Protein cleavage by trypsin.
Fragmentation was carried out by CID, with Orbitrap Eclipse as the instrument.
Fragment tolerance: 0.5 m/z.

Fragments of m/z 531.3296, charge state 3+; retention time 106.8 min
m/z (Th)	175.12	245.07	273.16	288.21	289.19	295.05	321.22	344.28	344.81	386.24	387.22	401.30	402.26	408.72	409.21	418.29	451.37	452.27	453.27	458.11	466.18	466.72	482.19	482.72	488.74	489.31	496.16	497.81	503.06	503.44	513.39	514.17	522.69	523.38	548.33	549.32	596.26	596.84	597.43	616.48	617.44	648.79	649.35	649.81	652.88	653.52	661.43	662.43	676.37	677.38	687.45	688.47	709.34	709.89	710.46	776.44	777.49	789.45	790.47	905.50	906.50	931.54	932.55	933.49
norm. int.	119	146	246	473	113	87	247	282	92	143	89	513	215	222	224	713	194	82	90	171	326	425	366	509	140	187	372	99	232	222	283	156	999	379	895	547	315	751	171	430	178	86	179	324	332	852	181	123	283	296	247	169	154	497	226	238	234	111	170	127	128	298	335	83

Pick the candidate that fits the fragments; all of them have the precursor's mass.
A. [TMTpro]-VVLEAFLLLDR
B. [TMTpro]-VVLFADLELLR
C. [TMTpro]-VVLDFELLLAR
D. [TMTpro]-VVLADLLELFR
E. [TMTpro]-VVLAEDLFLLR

E. Matched b and y ion counts: 5 for A, 6 for B, 4 for C, 9 for D and 13 for E.

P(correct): 0.99
Fragment annotation: y(1) (175.12) | y(2) (288.21) | y(3) (401.30) | y(4) (548.33) | y(5) (661.43) | y(6) (776.44) | y(7) (905.50) | y(7)²⁺ (453.27) | y(8)²⁺ (488.74) | b(2) (503.44) | b(3) (616.48) | b(4) (687.45) | b(5)²⁺ (408.72) | b(6) (931.54) | b(6)²⁺ (466.72) | b(7)²⁺ (522.69) | b(8)²⁺ (596.84) | b(9)²⁺ (652.88) | b(10)²⁺ (709.89) | b(3)+i (617.44)